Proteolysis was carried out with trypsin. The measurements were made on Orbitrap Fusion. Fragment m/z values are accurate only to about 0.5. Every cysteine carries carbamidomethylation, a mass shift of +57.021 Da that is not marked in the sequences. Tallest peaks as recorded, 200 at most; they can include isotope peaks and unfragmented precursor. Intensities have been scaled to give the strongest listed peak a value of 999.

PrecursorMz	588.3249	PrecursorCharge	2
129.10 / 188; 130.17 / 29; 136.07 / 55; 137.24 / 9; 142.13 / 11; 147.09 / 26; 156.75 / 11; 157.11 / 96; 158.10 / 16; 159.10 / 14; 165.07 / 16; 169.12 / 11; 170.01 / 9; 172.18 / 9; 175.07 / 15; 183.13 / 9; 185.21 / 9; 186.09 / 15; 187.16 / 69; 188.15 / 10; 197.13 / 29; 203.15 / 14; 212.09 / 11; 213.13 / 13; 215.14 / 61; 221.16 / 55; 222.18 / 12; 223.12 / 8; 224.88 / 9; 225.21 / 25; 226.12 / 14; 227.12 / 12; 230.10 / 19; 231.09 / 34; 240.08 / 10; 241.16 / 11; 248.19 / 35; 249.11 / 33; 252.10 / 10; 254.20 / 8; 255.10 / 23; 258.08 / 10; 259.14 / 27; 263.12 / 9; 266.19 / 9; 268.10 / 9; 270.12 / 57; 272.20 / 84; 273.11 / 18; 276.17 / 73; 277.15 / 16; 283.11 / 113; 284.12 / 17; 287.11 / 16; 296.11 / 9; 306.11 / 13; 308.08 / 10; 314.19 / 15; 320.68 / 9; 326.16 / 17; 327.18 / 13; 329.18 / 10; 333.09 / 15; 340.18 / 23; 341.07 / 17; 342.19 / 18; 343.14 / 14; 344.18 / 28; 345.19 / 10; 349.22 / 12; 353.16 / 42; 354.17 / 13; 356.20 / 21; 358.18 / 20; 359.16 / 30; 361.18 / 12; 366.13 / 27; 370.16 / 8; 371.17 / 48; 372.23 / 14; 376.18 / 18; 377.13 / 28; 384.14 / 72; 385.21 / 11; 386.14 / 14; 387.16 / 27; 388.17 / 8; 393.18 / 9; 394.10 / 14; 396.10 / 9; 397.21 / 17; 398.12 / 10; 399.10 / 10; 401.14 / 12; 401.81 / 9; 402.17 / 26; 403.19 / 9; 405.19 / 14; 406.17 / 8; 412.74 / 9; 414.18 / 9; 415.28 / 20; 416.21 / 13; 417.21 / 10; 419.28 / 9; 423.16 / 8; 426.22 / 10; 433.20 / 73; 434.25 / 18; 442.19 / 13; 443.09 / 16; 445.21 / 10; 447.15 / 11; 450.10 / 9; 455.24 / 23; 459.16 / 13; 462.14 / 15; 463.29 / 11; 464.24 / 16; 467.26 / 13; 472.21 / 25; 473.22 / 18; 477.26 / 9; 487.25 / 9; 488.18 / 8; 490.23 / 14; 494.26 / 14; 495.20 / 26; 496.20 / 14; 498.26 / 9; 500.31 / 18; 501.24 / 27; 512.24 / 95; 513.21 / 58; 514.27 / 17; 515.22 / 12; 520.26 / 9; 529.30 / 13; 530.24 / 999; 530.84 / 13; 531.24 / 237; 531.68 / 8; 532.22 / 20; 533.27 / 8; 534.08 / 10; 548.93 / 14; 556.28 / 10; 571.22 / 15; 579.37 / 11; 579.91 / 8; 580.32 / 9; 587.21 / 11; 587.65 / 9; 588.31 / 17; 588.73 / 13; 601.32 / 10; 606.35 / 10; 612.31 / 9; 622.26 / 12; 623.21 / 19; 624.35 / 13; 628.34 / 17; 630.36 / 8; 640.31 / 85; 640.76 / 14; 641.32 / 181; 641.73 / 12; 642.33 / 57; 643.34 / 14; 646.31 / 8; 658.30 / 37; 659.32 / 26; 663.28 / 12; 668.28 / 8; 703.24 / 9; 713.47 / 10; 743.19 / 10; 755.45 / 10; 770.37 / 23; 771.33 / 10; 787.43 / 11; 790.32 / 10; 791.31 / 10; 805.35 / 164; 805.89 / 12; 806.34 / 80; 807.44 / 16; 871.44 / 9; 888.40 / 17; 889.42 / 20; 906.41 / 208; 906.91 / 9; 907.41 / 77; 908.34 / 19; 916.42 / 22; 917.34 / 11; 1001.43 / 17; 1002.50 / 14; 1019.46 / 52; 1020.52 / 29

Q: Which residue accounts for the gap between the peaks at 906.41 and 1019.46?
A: The peaks are 113.05 apart, matching leucine or isoleucine (L/I) with residue mass 113.08.

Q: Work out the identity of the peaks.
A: 147.09 is y1 +K; 248.19 is y2 +T; 433.20 is y4 +GQ; 530.24 is y5 +P; 658.30 is y6 +Q; 805.35 is y7 +F; 906.41 is y8 +T; 1019.46 is y9 +L; 157.11 is b2 +GV; 270.12 is b3 +L; 371.17 is b4 +T; 231.09 is y2-NH3; 358.18 is y3-H2O; 359.16 is y3-NH3; 512.24 is y5-H2O; 640.31 is y6-H2O; 641.32 is y6-NH3; 353.16 is b4-H2O; 129.10 is a2 or y1-H2O; 354.17 is b4-H2O+i; 372.23 is b4+i; 434.25 is y4+i; 1020.52 is y9+i

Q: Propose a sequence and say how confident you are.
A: GVLTFQPGQTK
P(correct): 99%

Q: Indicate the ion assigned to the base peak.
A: For m/z 530.24, the assignment is y5: the last 5 residues (PGQTK), charge 1+.

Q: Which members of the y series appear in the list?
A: y1, y2, y4, y5, y6, y7, y8 and y9.